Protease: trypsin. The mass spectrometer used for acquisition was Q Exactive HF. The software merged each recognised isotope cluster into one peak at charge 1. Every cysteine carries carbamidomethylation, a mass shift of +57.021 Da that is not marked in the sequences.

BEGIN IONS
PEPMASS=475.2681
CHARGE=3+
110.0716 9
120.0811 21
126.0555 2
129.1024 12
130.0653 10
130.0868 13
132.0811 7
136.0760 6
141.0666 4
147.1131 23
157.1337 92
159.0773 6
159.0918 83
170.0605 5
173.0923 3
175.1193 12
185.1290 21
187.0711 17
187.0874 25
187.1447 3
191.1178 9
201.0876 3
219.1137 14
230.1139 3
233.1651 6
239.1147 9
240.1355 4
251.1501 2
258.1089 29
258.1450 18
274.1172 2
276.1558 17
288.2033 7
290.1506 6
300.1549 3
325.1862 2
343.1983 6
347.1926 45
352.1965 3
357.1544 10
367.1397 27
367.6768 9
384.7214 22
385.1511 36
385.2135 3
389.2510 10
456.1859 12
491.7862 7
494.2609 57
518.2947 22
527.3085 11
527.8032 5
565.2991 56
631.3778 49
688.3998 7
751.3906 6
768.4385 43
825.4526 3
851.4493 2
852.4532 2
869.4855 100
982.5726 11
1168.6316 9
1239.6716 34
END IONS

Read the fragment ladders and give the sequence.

The neutral mass of the precursor (m/z 475.2681, 3+) is 1422.782 Da.

Take water plus a proton (19.018) as the start and read the y series from the C-terminus:
y1 175.1193: +156.1015 = R
y2 288.2033: +113.0840 = L/I
y3 389.2510: +101.0477 = T
y4 518.2947: +129.0437 = E
y5 631.3778: +113.0831 = L/I
y6 768.4385: +137.0607 = H
y7 869.4855: +101.0470 = T
y8 982.5726: +113.0871 = L/I
y10 1168.6316: +186.0590 = a gap, perhaps A + D, or E + G
y11 1239.6716: +71.0400 = A
Delta (MH+ - last y): 184.12 = a gap, perhaps A + L/I

Together the steps give [184.12]A[186.0590]LTHLETLR, with each open stretch written as its mass. Each L may be isoleucine.

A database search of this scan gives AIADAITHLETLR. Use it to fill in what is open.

Gap 184.12 -> AI (184.121)
Gap 186.0590 -> DA (186.064)
Whole peptide: calculated 1422.783 Da, measured 1422.782.

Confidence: 0.99
Marked peaks: 175.1193 = y1 +R | 288.2033 = y2 +L | 389.2510 = y3 +T | 518.2947 = y4 +E | 631.3778 = y5 +L | 768.4385 = y6 +H | 384.7214 = y6++ | 869.4855 = y7 +T | 982.5726 = y8 +I | 491.7862 = y8++ | 527.3085 = y9++ +A | 1168.6316 = y10 +D | 1239.6716 = y11 +A | 185.1290 = b2 +AI | 852.4532 = y7-NH3 | 157.1337 = a2 | 159.0773 = internal-AD-CO | 187.0711 = internal-AD | 239.1147 = internal-TH | 251.1501 = internal-HL | 258.1089 = internal-ADA | 300.1549 = internal-IAD | 352.1965 = internal-ITH | 110.0716 = immonium H